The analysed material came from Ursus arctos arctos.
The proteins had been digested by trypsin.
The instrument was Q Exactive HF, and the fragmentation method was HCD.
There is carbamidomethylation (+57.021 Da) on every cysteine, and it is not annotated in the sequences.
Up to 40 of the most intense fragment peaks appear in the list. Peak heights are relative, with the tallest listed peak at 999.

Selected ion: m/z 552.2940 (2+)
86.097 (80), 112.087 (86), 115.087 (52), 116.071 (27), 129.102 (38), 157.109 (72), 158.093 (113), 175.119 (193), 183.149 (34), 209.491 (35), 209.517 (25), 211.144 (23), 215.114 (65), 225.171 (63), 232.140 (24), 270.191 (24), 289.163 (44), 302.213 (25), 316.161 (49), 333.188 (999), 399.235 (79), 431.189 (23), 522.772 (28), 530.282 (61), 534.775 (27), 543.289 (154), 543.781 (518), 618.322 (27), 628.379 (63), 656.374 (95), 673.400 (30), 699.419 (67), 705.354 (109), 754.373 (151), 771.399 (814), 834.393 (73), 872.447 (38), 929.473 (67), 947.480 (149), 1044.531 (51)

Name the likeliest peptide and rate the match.
RLESGIDTGR
How sure: very strong

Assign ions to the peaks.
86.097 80 immonium L/I
112.087 86 immonium R-NH3
115.087 52 ?
116.071 27 ?
129.102 38 ?
157.109 72 y(1)-H2O
158.093 113 y(1)-NH3
175.119 193 y(1)
183.149 34 ?
209.491 35 ?
209.517 25 ?
211.144 23 ?
215.114 65 y(2)-NH3
225.171 63 ?
232.140 24 y(2)
270.191 24 b(2)
289.163 44 ?
302.213 25 ?
316.161 49 y(3)-NH3
333.188 999 y(3)
399.235 79 b(3)
431.189 23 y(4)-NH3
522.772 28 ?
530.282 61 ?
534.775 27 ?
543.289 154 b(5)
543.781 518 precursor-NH3++
618.322 27 y(6)
628.379 63 a(6)
656.374 95 b(6)
673.400 30 ?
699.419 67 ?
705.354 109 y(7)
754.373 151 b(7)-NH3
771.399 814 b(7)
834.393 73 y(8)
872.447 38 b(8)
929.473 67 b(9)
947.480 149 y(9)
1044.531 51 ?